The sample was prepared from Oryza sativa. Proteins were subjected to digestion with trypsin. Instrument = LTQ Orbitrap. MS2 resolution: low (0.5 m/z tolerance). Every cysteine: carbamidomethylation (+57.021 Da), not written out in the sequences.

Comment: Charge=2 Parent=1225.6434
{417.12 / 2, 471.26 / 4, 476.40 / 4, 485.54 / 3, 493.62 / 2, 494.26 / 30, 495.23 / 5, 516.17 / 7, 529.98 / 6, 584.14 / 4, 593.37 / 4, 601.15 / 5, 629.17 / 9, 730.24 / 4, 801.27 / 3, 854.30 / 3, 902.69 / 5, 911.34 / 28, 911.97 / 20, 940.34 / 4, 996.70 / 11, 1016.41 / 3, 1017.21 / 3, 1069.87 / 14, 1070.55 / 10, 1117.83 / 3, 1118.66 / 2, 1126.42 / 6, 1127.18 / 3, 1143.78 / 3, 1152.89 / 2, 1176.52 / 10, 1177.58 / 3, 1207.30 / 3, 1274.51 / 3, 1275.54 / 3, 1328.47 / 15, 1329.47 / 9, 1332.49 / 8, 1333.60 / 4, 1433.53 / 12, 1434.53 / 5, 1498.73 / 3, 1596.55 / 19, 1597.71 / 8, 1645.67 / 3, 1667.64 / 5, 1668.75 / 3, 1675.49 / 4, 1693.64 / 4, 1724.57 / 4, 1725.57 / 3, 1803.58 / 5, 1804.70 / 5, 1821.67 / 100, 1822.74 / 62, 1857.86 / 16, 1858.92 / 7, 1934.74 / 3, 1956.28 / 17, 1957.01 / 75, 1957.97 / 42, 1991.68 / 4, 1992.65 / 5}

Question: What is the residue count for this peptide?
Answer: It contains 23 residues.

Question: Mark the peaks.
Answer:
| m/z | ion |
|---|---|
| 1821.67 | y17 |
| 1957.01 | b19 |
| 1822.74 | y17 isotope |
| 1957.97 | b19 isotope |
| 494.26 | y4 |
| 911.34 | y8-H2O or y17 2+ |
| 1596.55 | y14 |
| 1857.86 | b18 |
| 1069.87 | y20 2+ |
| 1433.53 | y13 |
| 996.70 | y19 2+ |
| 1176.52 | y10 |
| 629.17 | b6 |
| 1597.71 | y14 isotope |
| 1332.49 | y12 |
| 1858.92 | b18 isotope |
| 516.17 | b5 |
| 1126.42 | y21 2+ |
| 601.15 | a6 |
| 1803.58 | y17-H2O |
| 1992.65 | y19 isotope |
| 1667.64 | y15 |
| 495.23 | y4 isotope |
| 730.24 | y6 |
| 1991.68 | y19 |
| 593.37 | y5 |
| 1724.57 | y16 |
| 1333.60 | y12 isotope |
| 801.27 | y7 |
| 1177.58 | y10 isotope |
| 1934.74 | y18 |
| 1016.41 | y9 |
| 1725.57 | y16 isotope |
| 854.30 | b9 |
| 1274.51 | b13 |
| 1668.75 | y15 isotope |

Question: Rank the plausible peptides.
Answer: VVIFGLPGAYTGVCSQAHVPSYK, 0.99

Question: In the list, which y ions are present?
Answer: y4, y5, y6, y7, y9, y10, y12, y13, y14, y15, y16, y17, y18, y19, y20 and y21.

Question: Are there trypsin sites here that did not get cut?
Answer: No missed cleavages.